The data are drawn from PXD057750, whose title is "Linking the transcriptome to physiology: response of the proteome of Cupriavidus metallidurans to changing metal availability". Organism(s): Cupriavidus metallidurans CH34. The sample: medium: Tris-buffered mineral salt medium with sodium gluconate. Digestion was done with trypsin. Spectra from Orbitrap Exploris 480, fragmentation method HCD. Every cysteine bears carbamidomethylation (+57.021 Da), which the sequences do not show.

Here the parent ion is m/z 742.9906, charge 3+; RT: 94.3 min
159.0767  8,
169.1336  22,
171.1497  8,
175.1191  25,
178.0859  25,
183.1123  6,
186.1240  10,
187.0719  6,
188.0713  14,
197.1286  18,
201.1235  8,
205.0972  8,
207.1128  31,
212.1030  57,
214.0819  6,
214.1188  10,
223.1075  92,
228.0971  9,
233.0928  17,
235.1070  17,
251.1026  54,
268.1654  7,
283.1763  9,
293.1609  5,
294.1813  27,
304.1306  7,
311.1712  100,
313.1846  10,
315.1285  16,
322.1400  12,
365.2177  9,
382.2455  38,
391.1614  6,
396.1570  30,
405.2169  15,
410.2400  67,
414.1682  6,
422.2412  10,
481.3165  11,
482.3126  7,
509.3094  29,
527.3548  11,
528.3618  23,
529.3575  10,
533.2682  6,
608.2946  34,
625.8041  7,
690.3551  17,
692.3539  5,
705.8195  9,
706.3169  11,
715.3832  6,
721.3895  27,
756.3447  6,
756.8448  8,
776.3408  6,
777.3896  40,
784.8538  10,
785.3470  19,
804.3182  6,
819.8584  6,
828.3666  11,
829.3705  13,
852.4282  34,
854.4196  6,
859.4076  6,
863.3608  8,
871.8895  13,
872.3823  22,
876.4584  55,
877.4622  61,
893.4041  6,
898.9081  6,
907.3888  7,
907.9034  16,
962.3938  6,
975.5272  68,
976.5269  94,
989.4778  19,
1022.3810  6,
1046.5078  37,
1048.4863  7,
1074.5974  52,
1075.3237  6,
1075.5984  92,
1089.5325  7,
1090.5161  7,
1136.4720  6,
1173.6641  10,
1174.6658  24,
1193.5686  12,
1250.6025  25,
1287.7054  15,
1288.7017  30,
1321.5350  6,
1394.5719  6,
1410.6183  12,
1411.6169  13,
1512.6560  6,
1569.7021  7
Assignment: YSYASSGTCGFGHMLGEQFK
ID confidence: high
Not ruled out: -
PTMs: only the fixed ones
Chemical formula: C98H139N25O31S2
Precursor mass error: -0.5 ppm
Backbone bonds with an ion: 16 of 19
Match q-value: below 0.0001
From protein: Extra-cytoplasmic Solute Receptor protein (bug, Q1LR19)
Taxon: Cupriavidus metallidurans
Precursor neutral mass: 2225.950 Da
Stretches of unproven order: Y1-S2, G16-E17, F19-K20
Matched peaks:
- y2, 294.1813
- y3, 422.2412
- y5, 608.2946
- y6, 721.3895
- y7, 852.4282
- y8, 989.4778
- y9, 1046.5078
- y10, 1193.5686
- y11, 1250.6025
- y11(2+), 625.8041
- y12, 1410.6183
- y12(2+), 705.8195
- y13(2+), 756.3447
- y14(2+), 784.8538
- y15(2+), 828.3666
- y16(2+), 871.8895
- y17(2+), 907.3888
- b2, 251.1026
- b3, 414.1682
- y3-NH3, 405.2169
- y4-H2O, 533.2682
- y14-NH3(2+), 776.3408
- y15-NH3(2+), 819.8584
- y16-NH3(2+), 863.3608
- b2-H2O, 233.0928
- b3-H2O, 396.1570
- a2, 223.1075
- internal SYA-H2O, 304.1306
- internal GEQ, 315.1285
- internal SYA, 322.1400
- y12(2+) iso1, 706.3169
- y13(2+) iso1, 756.8448
- y12 iso1, 1411.6169